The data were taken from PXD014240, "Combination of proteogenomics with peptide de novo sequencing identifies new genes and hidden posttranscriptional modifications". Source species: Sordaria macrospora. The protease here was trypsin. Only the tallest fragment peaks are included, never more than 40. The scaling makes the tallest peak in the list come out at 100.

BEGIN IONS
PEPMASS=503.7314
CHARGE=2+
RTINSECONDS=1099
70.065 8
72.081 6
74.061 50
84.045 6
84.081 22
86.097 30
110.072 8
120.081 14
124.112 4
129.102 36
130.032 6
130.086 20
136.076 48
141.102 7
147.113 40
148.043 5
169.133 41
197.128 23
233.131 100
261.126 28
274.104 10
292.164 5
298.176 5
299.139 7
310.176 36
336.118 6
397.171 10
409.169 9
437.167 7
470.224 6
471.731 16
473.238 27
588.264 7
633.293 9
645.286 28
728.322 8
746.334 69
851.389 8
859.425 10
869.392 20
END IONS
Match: M(+15.99)LTGDYYK, probability 99%
Modified residues: oxidation on M1 | Elemental formula: C45H67N9O15S | Calculated monoisotopic mass: 1005.4477 Da | Precursor error: +0.5 ppm | Explained intensity: 79% | Bond coverage: 7 of 7 | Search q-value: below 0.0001 | Species: Sordaria macrospora | Measured neutral mass: 1005.448 Da | Order taken from the database: none
Matched peaks:
ion	m/z
y1+ +K	147.113
y2+ +Y	310.176
y3+ +Y	473.238
y4+ +D	588.264
y5+ +G	645.286
y6+ +T	746.334
y7+ +L	859.425
b2+ +M(+15.99)L	261.126
y1-H2O+	129.102
y1-NH3+	130.086
y2-H2O+	292.164
y6-H2O+	728.322
b2-CH4SO+	197.128
b3-CH4SO+	298.176
b5-CH4SO+	470.224
a2+	233.131
precursor-CH4SO++	471.731
internal TGD	274.104
internal GDY	336.118
internal TGDY	437.167
immonium T	74.061
immonium K-NH3	84.081
immonium L/I	86.097
immonium Y	136.076